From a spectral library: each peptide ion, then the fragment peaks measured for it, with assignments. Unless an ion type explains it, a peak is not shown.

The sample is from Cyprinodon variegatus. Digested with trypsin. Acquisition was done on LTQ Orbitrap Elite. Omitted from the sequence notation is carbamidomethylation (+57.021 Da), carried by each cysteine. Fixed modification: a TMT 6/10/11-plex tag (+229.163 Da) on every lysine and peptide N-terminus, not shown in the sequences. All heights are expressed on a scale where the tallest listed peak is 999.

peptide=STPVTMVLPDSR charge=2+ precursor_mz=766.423
158.092, 82 = y1-NH3
175.119, 220 = y1
230.170, 999 = intact tag
245.124, 96 = y2-NH3
262.151, 963 = y2
289.207, 132 = a1
298.177, 120 = internal TPV
300.119, 48 = internal PDS
317.202, 284 = b1
390.254, 173 = a2
418.250, 167 = b2
429.217, 145 = internal PVTM
457.203, 170 = y4-NH3
474.231, 152 = y4
528.284, 135 = internal PVTMV
614.369, 128 = b4
697.408, 87 = b5-H2O
715.419, 319 = b5
817.418, 111 = y7
846.460, 297 = b6
945.523, 111 = b7
1058.611, 58 = b8
1114.589, 219 = y10
1531.833, 275 = prec
Confidence in the match: secure, 99%